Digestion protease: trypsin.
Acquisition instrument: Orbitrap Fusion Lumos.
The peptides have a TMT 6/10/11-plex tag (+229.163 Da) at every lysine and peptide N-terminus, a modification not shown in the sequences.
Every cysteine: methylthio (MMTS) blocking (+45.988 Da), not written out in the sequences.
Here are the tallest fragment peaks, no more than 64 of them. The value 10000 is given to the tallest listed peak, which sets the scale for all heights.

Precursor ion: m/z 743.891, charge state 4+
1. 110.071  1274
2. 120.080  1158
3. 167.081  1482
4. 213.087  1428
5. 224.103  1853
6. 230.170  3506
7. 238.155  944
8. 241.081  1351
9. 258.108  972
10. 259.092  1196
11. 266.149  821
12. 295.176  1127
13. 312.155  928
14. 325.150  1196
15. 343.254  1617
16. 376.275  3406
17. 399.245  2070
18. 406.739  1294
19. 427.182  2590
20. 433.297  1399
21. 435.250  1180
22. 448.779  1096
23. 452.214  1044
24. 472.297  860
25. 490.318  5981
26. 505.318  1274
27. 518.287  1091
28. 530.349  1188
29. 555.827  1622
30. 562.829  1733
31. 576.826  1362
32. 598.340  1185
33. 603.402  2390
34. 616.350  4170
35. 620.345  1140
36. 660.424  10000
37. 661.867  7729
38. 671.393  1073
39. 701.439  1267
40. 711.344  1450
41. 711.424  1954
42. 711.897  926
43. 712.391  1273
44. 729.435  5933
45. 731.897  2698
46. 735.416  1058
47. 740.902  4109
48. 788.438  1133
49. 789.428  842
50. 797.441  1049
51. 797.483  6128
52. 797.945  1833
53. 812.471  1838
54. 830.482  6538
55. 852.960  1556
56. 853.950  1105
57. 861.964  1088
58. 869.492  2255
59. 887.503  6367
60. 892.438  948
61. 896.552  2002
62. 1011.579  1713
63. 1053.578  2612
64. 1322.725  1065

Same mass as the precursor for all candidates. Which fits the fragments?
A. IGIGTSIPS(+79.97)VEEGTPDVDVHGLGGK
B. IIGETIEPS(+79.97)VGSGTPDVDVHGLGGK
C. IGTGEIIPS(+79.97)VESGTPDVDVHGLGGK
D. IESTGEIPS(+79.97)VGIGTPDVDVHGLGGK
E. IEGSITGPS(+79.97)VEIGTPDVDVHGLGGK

Candidate E, IEGSITGPS(+79.97)VEIGTPDVDVHGLGGK. The matched b and y ions number 16 for A, 16 for B, 16 for C, 18 for D and 23 for E.

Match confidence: fairly high
Annotation:
y5: 660.424
y11++: 661.867
b6: 830.482
b7: 887.503
y6: 797.483
y3: 490.318
b5: 729.435
b4: 616.350
y13++: 740.902
intact tag: 230.170
y1: 376.275
y13-H2O++: 731.897
b9-H3PO4: 1053.578
int PDVD: 427.182
y4: 603.402
b7-H2O: 869.492
y6++: 399.245
y7: 896.552
b5-H2O: 711.424
b6-H2O: 812.471
y14++ M+1: 797.945
y8: 1011.579
y9++: 555.827
b1: 343.254
y15-H2O++: 852.960
int PD: 213.087
y2: 433.297
imm. H: 110.071
y12++: 712.391
a5: 701.439
b4-H2O: 598.340
y14-H2O++: 788.438
y7++: 448.779
y15++: 861.964
y11: 1322.725
y14++: 797.441
int PDV: 312.155
b2: 472.297